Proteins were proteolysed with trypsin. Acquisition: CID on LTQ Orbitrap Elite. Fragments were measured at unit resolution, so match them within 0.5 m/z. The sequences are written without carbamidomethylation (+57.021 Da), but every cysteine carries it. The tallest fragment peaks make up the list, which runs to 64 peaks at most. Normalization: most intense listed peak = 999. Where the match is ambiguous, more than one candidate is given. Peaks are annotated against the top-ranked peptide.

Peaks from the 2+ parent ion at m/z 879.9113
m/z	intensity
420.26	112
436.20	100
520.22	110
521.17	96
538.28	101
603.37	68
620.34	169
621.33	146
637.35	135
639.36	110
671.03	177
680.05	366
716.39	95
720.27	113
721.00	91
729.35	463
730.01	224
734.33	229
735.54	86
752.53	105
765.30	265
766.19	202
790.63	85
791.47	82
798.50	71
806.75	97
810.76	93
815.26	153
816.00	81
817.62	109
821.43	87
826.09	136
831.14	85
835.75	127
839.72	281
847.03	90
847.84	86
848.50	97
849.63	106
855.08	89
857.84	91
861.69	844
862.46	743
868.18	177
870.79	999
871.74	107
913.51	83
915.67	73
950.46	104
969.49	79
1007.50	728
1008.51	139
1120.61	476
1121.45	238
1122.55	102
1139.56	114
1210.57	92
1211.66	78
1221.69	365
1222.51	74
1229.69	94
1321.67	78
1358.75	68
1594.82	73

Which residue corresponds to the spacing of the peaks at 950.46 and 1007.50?
With a residue mass of 57.02, glycine (G) matches the gap of 57.04.

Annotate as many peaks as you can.
y3: 420.26
b5-H2O: 520.22
b5: 538.28
y5-NH3: 603.37
y5: 620.34
b6: 639.36
y12 2+: 680.05
y6-NH3: 716.39
y13 2+: 729.35
b7-H2O: 734.33
b7: 752.53
precursor-H2O 2+: 870.79
y8: 950.46
b9: 969.49
y9: 1007.50
y9 isotope: 1008.51
y10: 1120.61
y10 isotope: 1121.45
b11: 1139.56
b12: 1210.57
b12 isotope: 1211.66
y11: 1221.69
y11 isotope: 1222.51
b13-H2O: 1321.67
y12: 1358.75
b15-H2O: 1594.82

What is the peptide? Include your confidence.
EGDVHTLGCGIAECLK (high, 99%)

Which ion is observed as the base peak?
The signal at m/z 870.79 is annotated precursor-H2O 2+: the whole peptide after loss of water.